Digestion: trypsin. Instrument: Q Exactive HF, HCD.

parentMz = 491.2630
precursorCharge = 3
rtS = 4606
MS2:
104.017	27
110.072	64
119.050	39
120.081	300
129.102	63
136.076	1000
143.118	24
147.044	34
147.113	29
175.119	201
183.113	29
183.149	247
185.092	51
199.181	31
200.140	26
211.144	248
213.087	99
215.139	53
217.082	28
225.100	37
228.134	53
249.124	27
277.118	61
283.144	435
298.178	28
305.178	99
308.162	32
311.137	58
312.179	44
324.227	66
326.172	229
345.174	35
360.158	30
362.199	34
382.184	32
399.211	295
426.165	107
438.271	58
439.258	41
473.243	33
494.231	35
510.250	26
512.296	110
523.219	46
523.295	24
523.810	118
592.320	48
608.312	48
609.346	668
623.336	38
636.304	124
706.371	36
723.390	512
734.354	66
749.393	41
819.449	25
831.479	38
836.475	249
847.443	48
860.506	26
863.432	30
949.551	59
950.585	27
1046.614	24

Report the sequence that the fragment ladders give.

Precursor neutral mass is 1470.767 Da (m/z 491.2630, charge state 3+).

Reading the y ions from the C-terminus, with water plus a proton (19.018) as the start:
y1 175.119: +156.101 = R
y2 312.179: +137.060 = H
y3 399.211: +87.032 = S
y4 512.296: +113.085 = L/I
y5 609.346: +97.050 = P
y6 723.390: +114.044 = N
y7 836.475: +113.085 = L/I
y8 949.551: +113.076 = L/I
y9 1046.614: +97.063 = P
From: last y ion; to: whole peptide (MH+); difference: 425.16 = a gap, not read here

Reading the b ions from the N-terminus, with a proton (1.007) as the start:
b2 311.137: +310.130 = a gap, perhaps F + Y
b3 426.165: +115.028 = D
b4 523.219: +97.054 = P
b5 636.304: +113.085 = L/I
b6 749.393: +113.089 = L/I
b7 863.432: +114.039 = N

Reading, N- to C-terminus: [310.130]DPLLNPLSHR (unresolved stretches are given as masses). L is written for L/I.

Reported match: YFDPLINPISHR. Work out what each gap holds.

The gap of 310.130 is YF, calculated 310.132.
Total: 1470.762 Da calculated, 1470.767 Da from the precursor.

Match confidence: 0.99
Assigned peaks:
110.07 H immonium
120.08 F immonium
136.08 Y immonium
175.12 y1
183.15 internal-PL-28
185.09 internal-DP-28
200.14 internal-IN-28
211.14 internal-PL
213.09 internal-DP
225.10 internal-SH
228.13 internal-IN
283.14 a2
298.18 internal-PIS
305.18 y5^2
311.14 b2
312.18 y2
324.23 internal-PLI
326.17 internal-DPL
360.16 internal-FDP
362.20 y6^2
382.18 y3-17
399.21 y3
426.17 b3
438.27 internal-PLIN
439.26 internal-DPLI
473.24 internal-FDPL
512.30 y4
523.22 b4
523.81 y9^2
592.32 y5-17
608.31 a5
609.35 y5
636.30 b5
706.37 y6-17
723.39 y6
749.39 b6
819.45 y7-17
836.48 y7
863.43 b7
949.55 y8
1046.61 y9